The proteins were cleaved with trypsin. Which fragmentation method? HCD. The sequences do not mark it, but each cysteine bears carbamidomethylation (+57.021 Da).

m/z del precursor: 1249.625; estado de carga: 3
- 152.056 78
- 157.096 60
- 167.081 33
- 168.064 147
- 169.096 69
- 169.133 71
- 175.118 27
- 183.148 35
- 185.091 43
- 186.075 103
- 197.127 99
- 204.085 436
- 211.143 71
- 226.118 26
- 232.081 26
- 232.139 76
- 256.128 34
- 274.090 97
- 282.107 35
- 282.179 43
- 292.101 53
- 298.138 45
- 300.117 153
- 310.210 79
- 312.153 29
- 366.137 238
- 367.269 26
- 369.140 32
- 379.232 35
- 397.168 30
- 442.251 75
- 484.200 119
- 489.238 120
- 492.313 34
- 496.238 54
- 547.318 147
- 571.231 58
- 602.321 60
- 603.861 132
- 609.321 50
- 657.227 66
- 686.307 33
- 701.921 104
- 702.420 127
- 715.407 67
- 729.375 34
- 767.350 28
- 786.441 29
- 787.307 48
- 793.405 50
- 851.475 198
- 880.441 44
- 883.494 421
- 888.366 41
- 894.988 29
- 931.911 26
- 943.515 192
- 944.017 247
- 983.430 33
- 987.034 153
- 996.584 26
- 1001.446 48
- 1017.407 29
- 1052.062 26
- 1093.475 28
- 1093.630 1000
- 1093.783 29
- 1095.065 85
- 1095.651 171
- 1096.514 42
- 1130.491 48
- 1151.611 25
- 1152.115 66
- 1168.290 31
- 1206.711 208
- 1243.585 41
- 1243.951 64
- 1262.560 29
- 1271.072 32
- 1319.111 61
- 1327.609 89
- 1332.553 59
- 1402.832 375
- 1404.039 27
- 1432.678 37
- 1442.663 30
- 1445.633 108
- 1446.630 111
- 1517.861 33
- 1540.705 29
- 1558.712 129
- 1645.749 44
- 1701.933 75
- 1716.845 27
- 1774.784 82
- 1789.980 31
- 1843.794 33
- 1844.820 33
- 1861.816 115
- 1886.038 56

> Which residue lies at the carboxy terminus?
Residue: arginine (R).

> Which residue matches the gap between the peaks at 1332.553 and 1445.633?
Subtraction gives 113.080, which matches the residue mass of leucine or isoleucine (L/I) (113.084).

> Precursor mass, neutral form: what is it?
Result 3745.853 Da; calc: (m/z − 1.00728) × 3.

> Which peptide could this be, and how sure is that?
1. VSEPGTSSQQSDEILSESPSPSDPVLPLPALIQEGR, 99%

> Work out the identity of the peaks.
y_1 (175.118), y_2 (232.139), y_4 (489.238), y_5 (602.321), y_6 (715.407), y_7 (786.441), y_8 (883.494), y_8^2 (442.251), y_9 (996.584), y_10 (1093.630), y_10^2 (547.318), y_11 (1206.711), y_11^2 (603.861), y_13 (1402.832), y_13^2 (701.921), y_14 (1517.861), y_16 (1701.933), y_16^2 (851.475), y_17^2 (894.988), y_18 (1886.038), y_18^2 (943.515), y_19^2 (987.034), y_21^2 (1095.065), y_22^2 (1151.611), b_10 (1001.446), b_13 (1332.553), b_14 (1445.633), b_15 (1558.712), b_16 (1645.749), b_17 (1774.784), b_18 (1861.816), b_2-H2O (169.096), b_3-H2O (298.138), b_10-H2O (983.430), b_15-H2O (1540.705), b_18-H2O (1843.794), p-NH3^3 (1243.951), int. SP-CO (157.096), int. SP-H2O (167.081), int. PV-CO (169.133), int. LP-CO (183.148), int. SP (185.091), int. PV (197.127), int. LP (211.143), int. PGT (256.128), int. PSD-H2O (282.107), int. LPA (282.179), int. PSD (300.117), int. PVL (310.210), int. DPV (312.153), int. PLPA (379.232), int. PSDP (397.168), int. PSPSD (484.200), int. PLPAL (492.313), int. PSDPV (496.238), int. PSDPVL (609.321), y_13^2 13C (702.420), y_18^2 13C (944.017), y_22^2 13C (1152.115), b_14 13C (1446.630)

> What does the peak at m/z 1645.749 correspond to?
The peak at m/z 1645.749 is assigned to b_16, which represents the first 16 residues (VSEPGTSSQQSDEILS), charge 1+.

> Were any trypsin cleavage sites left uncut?
No site was missed.